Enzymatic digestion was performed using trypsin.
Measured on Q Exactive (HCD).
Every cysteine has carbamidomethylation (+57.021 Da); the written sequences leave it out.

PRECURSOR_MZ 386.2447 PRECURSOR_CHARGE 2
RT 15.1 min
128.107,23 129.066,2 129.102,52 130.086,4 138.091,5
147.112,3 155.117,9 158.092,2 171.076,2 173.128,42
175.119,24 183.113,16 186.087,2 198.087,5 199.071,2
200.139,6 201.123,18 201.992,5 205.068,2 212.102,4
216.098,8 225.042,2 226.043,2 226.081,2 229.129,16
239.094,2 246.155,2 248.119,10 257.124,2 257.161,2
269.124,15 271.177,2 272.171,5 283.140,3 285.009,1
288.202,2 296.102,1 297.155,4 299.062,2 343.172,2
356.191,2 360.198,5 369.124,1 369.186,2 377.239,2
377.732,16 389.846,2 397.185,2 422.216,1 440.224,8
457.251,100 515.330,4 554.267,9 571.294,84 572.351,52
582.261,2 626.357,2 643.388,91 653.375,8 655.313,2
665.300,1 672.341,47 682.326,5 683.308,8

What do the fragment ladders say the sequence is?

Precursor record: m/z 386.2447 | charge 2+ | neutral mass 770.475 Da.

y ladder (C-terminus first), start = water + proton (19.018):
y1 175.119: +156.101 = R
y2 288.202: +113.083 = L/I
y4 515.330: +227.128 = a gap that may be A + R, or L/I + N, or Q + V (this step gives no order)
y5 572.351: +57.021 = G
y6 643.388: +71.037 = A
Subtract the last y ion from the whole peptide (MH+): 128.09 = K

b ladder from the N-terminus, baseline proton = 1.007:
b2 200.139: +199.132 = a gap that may be A + K (this step gives no order)
b3 257.161: +57.022 = G

Together the steps give KAG<gap 227.128>LR, with each open stretch written as its mass. Leu and Ile weigh the same, so both are written L.

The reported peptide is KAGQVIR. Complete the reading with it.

The gap of 227.128 is QV, calculated 227.127.
The whole peptide comes to 770.476 Da, against 770.475 measured.

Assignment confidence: 95%
Interpreted peaks: y1 +R = 175.12 | y2 +I = 288.20 | y4 +QV = 515.33 | y5 +G = 572.35 | y6 +A = 643.39 | b2 +KA = 200.14 | b3 +G = 257.16 | y1-NH3 = 158.09 | y2-NH3 = 271.18 | y6-NH3 = 626.36 | b2-NH3 = 183.11 | precursor-H2O(2+) = 377.24 | precursor-NH3(2+) = 377.73 | int(AGQ) = 257.12 | int(AGQV) = 356.19